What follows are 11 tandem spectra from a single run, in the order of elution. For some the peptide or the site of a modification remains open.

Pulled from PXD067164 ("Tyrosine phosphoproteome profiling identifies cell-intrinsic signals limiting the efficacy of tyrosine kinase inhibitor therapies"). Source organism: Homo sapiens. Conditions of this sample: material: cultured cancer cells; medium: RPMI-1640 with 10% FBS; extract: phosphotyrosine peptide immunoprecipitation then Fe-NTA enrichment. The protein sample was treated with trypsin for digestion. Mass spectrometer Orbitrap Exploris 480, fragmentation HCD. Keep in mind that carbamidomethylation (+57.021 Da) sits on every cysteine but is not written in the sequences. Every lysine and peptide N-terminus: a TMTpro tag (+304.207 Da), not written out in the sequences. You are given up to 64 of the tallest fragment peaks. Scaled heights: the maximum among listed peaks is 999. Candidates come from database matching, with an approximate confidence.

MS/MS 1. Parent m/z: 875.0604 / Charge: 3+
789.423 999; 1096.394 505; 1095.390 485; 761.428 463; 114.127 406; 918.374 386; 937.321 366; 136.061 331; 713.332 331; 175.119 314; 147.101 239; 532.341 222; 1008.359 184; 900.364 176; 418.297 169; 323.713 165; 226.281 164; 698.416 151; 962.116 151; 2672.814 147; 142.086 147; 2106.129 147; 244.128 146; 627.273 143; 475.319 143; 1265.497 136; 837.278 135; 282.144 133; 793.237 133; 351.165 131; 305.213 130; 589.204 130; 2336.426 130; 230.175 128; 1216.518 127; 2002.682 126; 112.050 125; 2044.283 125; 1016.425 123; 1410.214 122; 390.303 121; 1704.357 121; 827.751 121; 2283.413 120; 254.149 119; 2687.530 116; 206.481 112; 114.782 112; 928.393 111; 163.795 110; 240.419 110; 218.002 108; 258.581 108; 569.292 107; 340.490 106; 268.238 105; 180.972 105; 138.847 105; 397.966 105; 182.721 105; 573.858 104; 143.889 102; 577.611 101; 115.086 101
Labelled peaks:
* 175.119 = y1
* 937.321 = y8
* 1008.359 = y9
* 1095.390 = y10
* 1265.497 = y12
* 418.297 = b1
* 475.319 = b2
* 532.341 = b3
* 789.423 = b5
* 390.303 = a1
* 761.428 = a5
* 282.144 = int. PPS
* 305.213 = tag ion
* 1096.394 = y10 isotope
Best hit: LGGPCPPSSNSGISATCY(+79.97)GSGGR - fairly confident, 90%
Molecular formula: C98[13C]7H169N30[15N]2O40PS2
Theoretical neutral mass: 2622.1528 Da
Source protein: Protein TMEPAI (PMEPA1, Q969W9)

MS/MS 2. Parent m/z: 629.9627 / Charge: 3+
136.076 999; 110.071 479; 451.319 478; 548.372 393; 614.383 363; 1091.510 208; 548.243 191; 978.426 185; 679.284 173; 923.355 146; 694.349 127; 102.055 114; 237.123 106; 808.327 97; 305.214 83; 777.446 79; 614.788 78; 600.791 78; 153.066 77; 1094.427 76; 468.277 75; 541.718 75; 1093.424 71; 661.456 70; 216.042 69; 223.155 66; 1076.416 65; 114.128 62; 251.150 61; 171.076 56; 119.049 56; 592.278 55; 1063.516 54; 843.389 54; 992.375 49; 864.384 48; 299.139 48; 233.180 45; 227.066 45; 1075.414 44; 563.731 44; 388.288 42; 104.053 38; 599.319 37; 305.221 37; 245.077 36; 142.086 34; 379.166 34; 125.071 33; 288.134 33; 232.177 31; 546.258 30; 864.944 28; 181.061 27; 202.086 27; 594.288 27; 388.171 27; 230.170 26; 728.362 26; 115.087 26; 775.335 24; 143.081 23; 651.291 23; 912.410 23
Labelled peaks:
* 451.319 = y1
* 614.383 = y2
* 777.446 = y3
* 548.243 = b1
* 679.284 = b2
* 808.327 = b3
* 923.355 = b4
* 992.375 = b5-H2O
* 1093.424 = b6-H2O
* 651.291 = a2
* 227.066 = int. ED-H2O
* 245.077 = int. ED
* 102.055 = imm E
* 104.053 = imm M
* 136.076 = imm Y
* 216.042 = imm Y(ph)
* 305.214 = tag ion
* 1094.427 = b6-H2O isotope
Best hit: Y(+79.97)MEDSTYYK - confident, 99%
Molecular formula: C70[13C]14H125N12[15N]4O28PS
Theoretical neutral mass: 1886.8659 Da
Source protein: Focal adhesion kinase 1 (PTK2, Q05397)

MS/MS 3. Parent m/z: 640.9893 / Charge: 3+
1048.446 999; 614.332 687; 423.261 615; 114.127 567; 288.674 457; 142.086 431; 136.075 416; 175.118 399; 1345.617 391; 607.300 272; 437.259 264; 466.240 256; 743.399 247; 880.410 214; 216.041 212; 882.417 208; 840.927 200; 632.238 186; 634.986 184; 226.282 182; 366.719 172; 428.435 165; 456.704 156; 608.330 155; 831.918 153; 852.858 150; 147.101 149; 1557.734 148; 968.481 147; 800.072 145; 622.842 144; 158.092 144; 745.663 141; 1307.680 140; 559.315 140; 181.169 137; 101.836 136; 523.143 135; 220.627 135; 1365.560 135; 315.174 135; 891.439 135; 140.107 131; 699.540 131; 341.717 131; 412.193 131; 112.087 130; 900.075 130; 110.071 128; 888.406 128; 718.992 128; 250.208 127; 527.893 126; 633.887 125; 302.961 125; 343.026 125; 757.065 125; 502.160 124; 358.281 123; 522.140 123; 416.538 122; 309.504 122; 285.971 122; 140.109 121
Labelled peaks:
* 175.118 = y1
* 466.240 = y3
* 1048.446 = y7
* 1345.617 = y10
* 288.674 = b2^2+
* 437.259 = b5^2+
* 607.300 = b7^2+
* 158.092 = y1-NH3
* 559.315 = b2-NH3
* 743.399 = b4-NH3
* 608.330 = prec-H3PO4^3+
* 634.986 = prec-H2O^3+
* 112.087 = imm R-NH3
* 136.075 = imm Y
* 216.041 = imm Y(ph)
Best hit: RDPSLPY(+79.97)LEQYR - fairly confident, 90%
Molecular formula: C77[13C]7H131N20[15N]2O27P
Theoretical neutral mass: 1919.9467 Da
Source protein: TBC1 domain family member 9B (TBC1D9B, Q66K14)

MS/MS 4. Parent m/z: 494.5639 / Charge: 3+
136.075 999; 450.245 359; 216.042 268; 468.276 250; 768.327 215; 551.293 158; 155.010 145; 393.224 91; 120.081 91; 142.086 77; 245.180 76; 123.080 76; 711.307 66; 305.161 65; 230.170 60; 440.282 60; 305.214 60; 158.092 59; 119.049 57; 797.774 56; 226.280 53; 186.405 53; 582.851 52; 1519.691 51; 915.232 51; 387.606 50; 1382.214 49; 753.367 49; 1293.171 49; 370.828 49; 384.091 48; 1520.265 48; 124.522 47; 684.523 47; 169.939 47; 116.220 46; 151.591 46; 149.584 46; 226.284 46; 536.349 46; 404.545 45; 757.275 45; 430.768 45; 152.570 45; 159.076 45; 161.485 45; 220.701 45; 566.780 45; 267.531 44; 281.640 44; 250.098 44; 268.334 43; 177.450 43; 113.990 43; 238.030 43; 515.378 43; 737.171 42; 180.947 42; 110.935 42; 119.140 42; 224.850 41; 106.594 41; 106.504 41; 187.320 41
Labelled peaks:
* 393.224 = y3
* 450.245 = y4
* 551.293 = y5
* 468.276 = b1
* 711.307 = b2
* 768.327 = b3
* 158.092 = y1-NH3
* 305.161 = y2-NH3
* 753.367 = y7-H2O
* 440.282 = a1
* 159.076 = int. TG
* 120.081 = imm F
* 136.075 = imm Y
* 216.042 = imm Y(ph)
* 305.214 = tag ion
Best hit: YY(+79.97)GYTGAFR - fairly confident, 95%
Molecular formula: C61[13C]7H94N13[15N]2O20P
Theoretical neutral mass: 1480.6713 Da

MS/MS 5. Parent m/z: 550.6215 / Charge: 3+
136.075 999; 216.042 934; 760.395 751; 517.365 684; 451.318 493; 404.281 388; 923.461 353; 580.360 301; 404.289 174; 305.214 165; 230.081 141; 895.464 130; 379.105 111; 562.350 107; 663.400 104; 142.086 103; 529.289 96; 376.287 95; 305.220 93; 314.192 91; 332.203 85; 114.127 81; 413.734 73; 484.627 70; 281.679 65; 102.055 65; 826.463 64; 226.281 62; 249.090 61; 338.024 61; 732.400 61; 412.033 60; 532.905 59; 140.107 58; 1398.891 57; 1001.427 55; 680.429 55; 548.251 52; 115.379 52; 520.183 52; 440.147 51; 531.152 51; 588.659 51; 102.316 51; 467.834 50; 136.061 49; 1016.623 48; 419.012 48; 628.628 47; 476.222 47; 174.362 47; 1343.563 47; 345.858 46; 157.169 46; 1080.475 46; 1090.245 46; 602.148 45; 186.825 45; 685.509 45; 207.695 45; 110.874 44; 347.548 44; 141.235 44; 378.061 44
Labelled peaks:
* 451.318 = y1
* 580.360 = y2
* 404.281 = b1
* 517.365 = b2
* 760.395 = b3
* 923.461 = b4
* 562.350 = y2-H2O
* 281.679 = y2-H2O^2+
* 663.400 = y3-CH4SO
* 826.463 = y4-CH4SO
* 376.287 = a1
* 732.400 = a3
* 895.464 = a4
* 529.289 = prec-CH4SO^3+
* 440.147 = int. YM(+15.99)E
* 520.183 = int. LY(+79.97)Y
* 102.055 = imm E
* 136.075 = imm Y
* 216.042 = imm Y(ph)
* 305.214 = tag ion
Best hit: VLY(+79.97)YM(+15.99)EK - leaning, 80%; alternatively VLYY(+79.97)M(+15.99)EK - doubtful, 20%
Source protein: Lipolysis-stimulated lipoprotein receptor (LSR, Q86X29)

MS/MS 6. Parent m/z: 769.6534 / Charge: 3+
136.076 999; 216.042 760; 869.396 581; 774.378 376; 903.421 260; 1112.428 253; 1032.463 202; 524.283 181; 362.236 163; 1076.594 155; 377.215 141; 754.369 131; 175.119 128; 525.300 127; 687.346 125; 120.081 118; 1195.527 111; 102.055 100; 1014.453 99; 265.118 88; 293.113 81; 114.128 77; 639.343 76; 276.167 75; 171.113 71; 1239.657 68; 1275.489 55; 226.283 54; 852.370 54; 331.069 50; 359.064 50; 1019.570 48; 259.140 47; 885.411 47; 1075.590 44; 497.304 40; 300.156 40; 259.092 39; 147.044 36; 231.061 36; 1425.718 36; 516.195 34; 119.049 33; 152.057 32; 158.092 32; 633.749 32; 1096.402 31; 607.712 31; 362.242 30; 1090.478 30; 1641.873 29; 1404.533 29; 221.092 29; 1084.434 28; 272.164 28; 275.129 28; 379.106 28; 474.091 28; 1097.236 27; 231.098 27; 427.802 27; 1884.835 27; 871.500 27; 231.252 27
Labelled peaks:
* 175.119 = y1
* 276.167 = y2
* 377.215 = y3
* 524.283 = y4
* 687.346 = y5
* 774.378 = y6
* 903.421 = y7
* 1032.463 = y8
* 1195.527 = y9
* 362.236 = b1
* 525.300 = b2
* 639.343 = b3
* 754.369 = b4
* 869.396 = b5
* 1112.428 = b6
* 1275.489 = b7
* 1404.533 = b8
* 158.092 = y1-NH3
* 259.140 = y2-NH3
* 885.411 = y7-H2O
* 1014.453 = y8-H2O
* 852.370 = b5-NH3
* 497.304 = a2
* 1084.434 = a6
* 231.061 = int. DD
* 231.098 = int. EE-CO
* 259.092 = int. EE
* 265.118 = int. YE-CO
* 293.113 = int. YE
* 331.069 = int. DY(+79.97)-CO
* 359.064 = int. DY(+79.97)
* 474.091 = int. DDY(+79.97)
* 102.055 = imm E
* 120.081 = imm F
* 136.076 = imm Y
* 216.042 = imm Y(ph)
Best hit: GYNDDY(+79.97)YEESYFTTR - confident, 99%
Molecular formula: C94[13C]7H137N20[15N]2O38P
Theoretical neutral mass: 2305.9377 Da
Source protein: Emerin (EMD, P50402)

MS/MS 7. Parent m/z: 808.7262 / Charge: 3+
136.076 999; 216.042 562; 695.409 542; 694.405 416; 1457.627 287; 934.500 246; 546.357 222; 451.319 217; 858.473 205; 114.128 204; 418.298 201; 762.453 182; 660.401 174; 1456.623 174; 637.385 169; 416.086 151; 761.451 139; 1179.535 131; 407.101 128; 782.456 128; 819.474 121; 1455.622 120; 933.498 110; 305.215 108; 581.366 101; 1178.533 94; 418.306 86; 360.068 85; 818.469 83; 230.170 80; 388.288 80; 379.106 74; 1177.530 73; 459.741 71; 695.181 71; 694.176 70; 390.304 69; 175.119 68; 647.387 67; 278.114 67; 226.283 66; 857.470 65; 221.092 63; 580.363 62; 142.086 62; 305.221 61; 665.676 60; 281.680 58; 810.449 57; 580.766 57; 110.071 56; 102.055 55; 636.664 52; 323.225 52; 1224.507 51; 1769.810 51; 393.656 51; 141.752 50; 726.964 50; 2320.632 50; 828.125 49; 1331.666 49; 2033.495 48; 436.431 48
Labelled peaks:
* 451.319 = y1
* 580.363 = y2
* 637.385 = y3
* 694.405 = y4
* 857.470 = y5
* 418.298 = b1
* 546.357 = b2
* 660.401 = b3
* 761.451 = b4
* 818.469 = b5
* 933.498 = b6
* 281.680 = y2-H2O^2+
* 390.304 = a1
* 278.114 = int. YGG
* 416.086 = int. GDY(+79.97)
* 102.055 = imm E
* 136.076 = imm Y
* 216.042 = imm Y(ph)
* 305.215 = tag ion
Best hit: IQNTGDY(+79.97)YDLYGGEK - tentative, 60%; alternatively IQNTGDYY(+79.97)DLYGGEK - tentative, 40%
Source protein: Tyrosine-protein phosphatase non-receptor type 11 (PTPN11, Q06124)

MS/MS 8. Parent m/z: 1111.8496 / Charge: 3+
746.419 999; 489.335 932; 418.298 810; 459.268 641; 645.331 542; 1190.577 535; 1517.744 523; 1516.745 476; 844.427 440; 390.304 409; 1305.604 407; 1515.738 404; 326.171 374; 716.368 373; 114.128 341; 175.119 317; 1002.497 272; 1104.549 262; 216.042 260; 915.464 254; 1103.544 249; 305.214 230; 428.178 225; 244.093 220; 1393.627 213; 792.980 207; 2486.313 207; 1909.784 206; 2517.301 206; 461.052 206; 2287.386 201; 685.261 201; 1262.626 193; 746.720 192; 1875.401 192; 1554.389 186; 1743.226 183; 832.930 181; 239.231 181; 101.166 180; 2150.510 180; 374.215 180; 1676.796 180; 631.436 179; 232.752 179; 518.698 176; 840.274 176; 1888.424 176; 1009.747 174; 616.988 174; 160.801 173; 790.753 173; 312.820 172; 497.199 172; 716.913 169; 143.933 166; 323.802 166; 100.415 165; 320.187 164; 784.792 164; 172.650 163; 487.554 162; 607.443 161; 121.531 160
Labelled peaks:
* 175.119 = y1
* 459.268 = y4
* 645.331 = y6
* 716.368 = y7
* 844.427 = y8
* 915.464 = y9
* 1002.497 = y10
* 1103.544 = y11
* 1190.577 = y12
* 1305.604 = y13
* 1515.738 = y15
* 418.298 = b1
* 489.335 = b2
* 746.419 = b4
* 390.304 = a1
* 244.093 = int. QD
* 326.171 = int. DPL
* 428.178 = int. PSQD
* 685.261 = int. PCPSQD
* 216.042 = imm Y(ph)
* 305.214 = tag ion
* 1104.549 = y11 isotope
* 1516.745 = y15 isotope
* 1517.744 = y15 2nd isotope
Best hit: IAPCPSQDSLY(+79.97)SDPLDSTSAQAGEGVQR - tentative, 45%; alternatively IAPCPS(+79.97)QDSLYSDPLDSTSAQAGEGVQR - tentative, 40%; alternatively IAPCPSQDS(+79.97)LYSDPLDSTSAQAGEGVQR - doubtful, 10%
Source protein: Docking protein 1 (DOK1, Q99704)

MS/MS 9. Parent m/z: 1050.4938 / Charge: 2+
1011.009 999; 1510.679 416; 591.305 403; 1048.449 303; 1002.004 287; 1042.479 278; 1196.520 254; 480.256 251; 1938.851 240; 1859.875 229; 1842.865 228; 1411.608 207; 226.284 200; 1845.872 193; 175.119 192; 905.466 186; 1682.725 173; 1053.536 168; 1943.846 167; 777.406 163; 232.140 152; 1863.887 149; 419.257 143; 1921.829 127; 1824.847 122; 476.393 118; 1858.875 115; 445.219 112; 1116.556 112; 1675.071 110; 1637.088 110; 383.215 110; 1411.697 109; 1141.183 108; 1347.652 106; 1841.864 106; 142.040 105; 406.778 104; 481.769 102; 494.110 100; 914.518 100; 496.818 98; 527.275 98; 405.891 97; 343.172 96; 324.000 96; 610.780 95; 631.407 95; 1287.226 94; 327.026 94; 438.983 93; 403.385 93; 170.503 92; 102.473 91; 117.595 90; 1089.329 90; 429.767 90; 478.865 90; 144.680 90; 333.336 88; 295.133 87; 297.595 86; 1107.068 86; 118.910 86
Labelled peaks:
* 175.119 = y1
* 232.140 = y2
* 480.256 = y4
* 1048.449 = y8
* 419.257 = b1
* 591.305 = b3
* 777.406 = b5
* 905.466 = b6
Best hit: NGDVSQFPY(+79.97)VEFTGR - confident, 99%
Molecular formula: C85[13C]7H136N21[15N]2O31P
Theoretical neutral mass: 2098.9686 Da
Source protein: Transmembrane protein 106B (TMEM106B, Q9NUM4)

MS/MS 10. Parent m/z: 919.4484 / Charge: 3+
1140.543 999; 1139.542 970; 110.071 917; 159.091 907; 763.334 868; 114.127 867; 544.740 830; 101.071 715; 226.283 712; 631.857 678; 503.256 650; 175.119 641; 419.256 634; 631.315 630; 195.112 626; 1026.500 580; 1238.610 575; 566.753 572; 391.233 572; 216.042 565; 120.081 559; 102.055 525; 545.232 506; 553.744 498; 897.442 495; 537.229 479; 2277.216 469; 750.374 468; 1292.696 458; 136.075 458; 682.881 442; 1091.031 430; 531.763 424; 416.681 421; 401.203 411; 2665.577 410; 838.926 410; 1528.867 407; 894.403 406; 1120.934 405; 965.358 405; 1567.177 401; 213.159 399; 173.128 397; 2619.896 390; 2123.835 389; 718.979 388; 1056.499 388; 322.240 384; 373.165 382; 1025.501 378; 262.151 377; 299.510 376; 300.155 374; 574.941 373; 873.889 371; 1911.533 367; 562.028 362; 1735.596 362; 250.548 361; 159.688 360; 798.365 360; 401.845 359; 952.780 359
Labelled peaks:
* 175.119 = y1
* 262.151 = y2
* 750.374 = y7
* 897.442 = y8
* 1025.501 = y9
* 1139.542 = y10
* 1238.610 = y11
* 419.256 = b1
* 763.334 = b3
* 631.315 = y6-H2O
* 300.155 = int. ALD
* 401.203 = int. TALD
* 101.071 = imm Q
* 120.081 = imm F
* 136.075 = imm Y
* 216.042 = imm Y(ph)
* 1140.543 = y10 isotope
Best hit: NTY(+79.97)NQTALDIVNQFTTSQASR - fairly confident, 90%
Molecular formula: C108[13C]7H184N31[15N]2O43P
Theoretical neutral mass: 2755.3139 Da
Source protein: Caskin-2 (CASKIN2, Q8WXE0)

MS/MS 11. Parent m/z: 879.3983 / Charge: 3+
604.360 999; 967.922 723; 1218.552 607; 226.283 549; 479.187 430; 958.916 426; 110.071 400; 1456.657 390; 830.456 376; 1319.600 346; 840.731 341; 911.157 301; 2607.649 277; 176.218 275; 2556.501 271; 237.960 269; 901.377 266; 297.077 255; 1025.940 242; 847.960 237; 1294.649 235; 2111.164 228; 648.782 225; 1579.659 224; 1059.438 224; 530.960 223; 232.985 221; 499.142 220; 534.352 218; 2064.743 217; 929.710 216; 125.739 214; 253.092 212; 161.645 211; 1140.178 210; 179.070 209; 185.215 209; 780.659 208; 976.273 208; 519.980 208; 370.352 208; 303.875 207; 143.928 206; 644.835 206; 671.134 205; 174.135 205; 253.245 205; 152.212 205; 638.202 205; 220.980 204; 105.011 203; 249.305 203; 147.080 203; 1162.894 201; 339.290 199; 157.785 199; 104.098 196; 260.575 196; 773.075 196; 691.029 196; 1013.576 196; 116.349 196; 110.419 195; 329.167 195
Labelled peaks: nothing assigned
Best hit: unidentified